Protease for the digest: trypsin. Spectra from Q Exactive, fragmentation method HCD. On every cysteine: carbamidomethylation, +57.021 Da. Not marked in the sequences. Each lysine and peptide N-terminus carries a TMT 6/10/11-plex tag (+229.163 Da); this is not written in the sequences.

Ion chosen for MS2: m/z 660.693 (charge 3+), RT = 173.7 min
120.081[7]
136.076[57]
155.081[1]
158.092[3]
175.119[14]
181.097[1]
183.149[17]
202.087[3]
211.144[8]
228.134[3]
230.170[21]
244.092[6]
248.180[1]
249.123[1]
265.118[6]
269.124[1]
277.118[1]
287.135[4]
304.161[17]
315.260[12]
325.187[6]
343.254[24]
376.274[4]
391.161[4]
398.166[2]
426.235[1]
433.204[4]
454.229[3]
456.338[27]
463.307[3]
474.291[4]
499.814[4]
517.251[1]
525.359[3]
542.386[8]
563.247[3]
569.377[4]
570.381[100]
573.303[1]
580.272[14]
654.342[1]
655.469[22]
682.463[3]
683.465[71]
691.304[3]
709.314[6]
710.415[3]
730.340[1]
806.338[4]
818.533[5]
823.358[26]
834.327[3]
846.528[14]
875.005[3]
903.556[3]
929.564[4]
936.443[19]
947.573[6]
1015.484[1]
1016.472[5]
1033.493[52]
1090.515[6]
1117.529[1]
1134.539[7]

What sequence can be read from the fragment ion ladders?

With a charge of 3+, the precursor at m/z 660.693 amounts to 1979.057 Da as a neutral molecule.

y series, read from the C-terminus, beginning at water plus a proton (19.018):
y1 175.119: +156.101 = R
y2 304.161: +129.042 = E
y3 433.204: +129.043 = E
y4 580.272: +147.068 = F
y5 709.314: +129.042 = E
y6 823.358: +114.044 = N
y7 936.443: +113.085 = L/I
y8 1033.493: +97.050 = P
y9 1134.539: +101.046 = T
From the last y ion to the intact peptide (MH+): 845.53 = unidentified residues

b series, read from the N-terminus, starting from a proton (1.007):
b1 343.254: +342.247 = L/I with the terminal +229.16
b2 456.338: +113.084 = L/I
b3 570.381: +114.043 = N
b4 683.465: +113.084 = L/I
b5 846.528: +163.063 = Y
b6 947.573: +101.045 = T

The peptide matched here is ILNLYTPLNEFEER; its mass is calculated as 1979.057 Da. The masses do not tell L from I, so that choice is not read from the ladders.

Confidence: 99%
Peak assignments:
570.381,b3
683.465,b4
136.076,immonium Y
1033.493,y8
456.338,b2
823.358,y6
343.254,b1
655.469,a4
230.170,tag ion
936.443,y7
304.161,y2
183.149,internal PL-CO
175.119,y1
846.528,b5
580.272,y4
315.260,a1
542.386,a3
211.144,internal PL
120.081,immonium F
1134.539,y9
709.314,y5
325.187,internal PLN
244.092,internal NE
947.573,b6
265.118,internal YT
818.533,a5
1016.472,y8-NH3
806.338,y6-NH3
929.564,b6-H2O
287.135,y2-NH3
433.204,y3
391.161,internal NEF
454.229,internal PLNE
228.134,internal LN
158.092,y1-NH3
563.247,y4-NH3
691.304,y5-H2O
517.251,y8++
1015.484,y8-H2O
249.123,internal EF-CO
730.340,internal PLNEFE
277.118,internal EF
426.235,internal TPLN